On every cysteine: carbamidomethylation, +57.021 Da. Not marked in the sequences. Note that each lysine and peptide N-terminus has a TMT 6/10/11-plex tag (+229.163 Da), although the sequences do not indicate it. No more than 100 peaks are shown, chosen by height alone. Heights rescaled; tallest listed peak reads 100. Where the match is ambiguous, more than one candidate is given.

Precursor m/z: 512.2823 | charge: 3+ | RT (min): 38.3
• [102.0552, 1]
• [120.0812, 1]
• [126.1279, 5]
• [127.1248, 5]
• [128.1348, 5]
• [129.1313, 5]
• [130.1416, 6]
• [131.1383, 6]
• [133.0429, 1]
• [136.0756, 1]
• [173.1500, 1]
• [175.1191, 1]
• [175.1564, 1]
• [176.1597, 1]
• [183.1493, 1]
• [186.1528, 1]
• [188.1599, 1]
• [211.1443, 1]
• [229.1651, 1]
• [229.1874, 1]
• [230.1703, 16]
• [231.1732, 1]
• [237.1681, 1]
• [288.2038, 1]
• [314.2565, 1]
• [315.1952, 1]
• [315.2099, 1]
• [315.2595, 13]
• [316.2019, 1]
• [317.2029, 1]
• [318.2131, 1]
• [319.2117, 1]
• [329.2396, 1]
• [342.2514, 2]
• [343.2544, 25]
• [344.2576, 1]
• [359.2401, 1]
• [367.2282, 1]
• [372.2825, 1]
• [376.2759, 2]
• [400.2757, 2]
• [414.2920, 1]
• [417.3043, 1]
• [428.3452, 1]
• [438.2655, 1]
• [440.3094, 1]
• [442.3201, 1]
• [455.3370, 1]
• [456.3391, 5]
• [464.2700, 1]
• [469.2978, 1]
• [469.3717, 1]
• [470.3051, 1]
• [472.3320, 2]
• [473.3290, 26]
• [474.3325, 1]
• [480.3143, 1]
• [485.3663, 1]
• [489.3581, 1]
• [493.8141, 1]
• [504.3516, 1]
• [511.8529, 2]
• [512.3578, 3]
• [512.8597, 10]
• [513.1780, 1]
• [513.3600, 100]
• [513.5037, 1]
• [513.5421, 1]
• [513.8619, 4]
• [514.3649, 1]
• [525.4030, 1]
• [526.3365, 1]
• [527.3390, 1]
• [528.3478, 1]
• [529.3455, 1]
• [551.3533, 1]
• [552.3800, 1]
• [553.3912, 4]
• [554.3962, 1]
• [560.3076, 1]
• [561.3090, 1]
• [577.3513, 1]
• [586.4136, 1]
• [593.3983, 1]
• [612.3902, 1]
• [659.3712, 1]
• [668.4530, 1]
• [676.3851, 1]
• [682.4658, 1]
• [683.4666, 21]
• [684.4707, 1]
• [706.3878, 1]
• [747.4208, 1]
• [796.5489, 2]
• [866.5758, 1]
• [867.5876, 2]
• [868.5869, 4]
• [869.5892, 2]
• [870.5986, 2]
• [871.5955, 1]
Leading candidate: AVCVEAGM[Oxidation]IALR
Confidence: 90%
Modified residues: oxidation on M8; Calculated mass: 1533.8210 Da; Error: +2.6 ppm; Cleavages seen: 8 of 11; Protein match: 26S proteasome regulatory subunit 6A (Psmc3, Q63569); Position in protein: 398-409; Observed mass: 1533.825 Da; Order taken from the database: A1-V2, G7-I9
Fragment assignments:
102.0552  imm E
126.1279  reporter ion
127.1248  reporter ion
128.1348  reporter ion
129.1313  reporter ion
130.1416  reporter ion
131.1383  reporter ion
133.0429  imm C(cam)
175.1191  y1
230.1703  cleaved tag
231.1732  cleaved tag M+1
288.2038  y2
359.2401  y3
372.2825  a2
400.2757  b2
560.3076  b3
561.3090  b3 M+1
659.3712  b4
676.3851  y6
747.4208  y7

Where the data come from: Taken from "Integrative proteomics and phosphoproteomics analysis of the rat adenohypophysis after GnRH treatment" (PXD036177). Sample: Rattus norvegicus. Conditions of this sample: material: adenohypophysis; multiplexed conditions: negative control and GnRH (gonadorelin) treated. The protein sample was treated with trypsin for digestion. MS2 spectra: HCD, acquired on Q Exactive HF.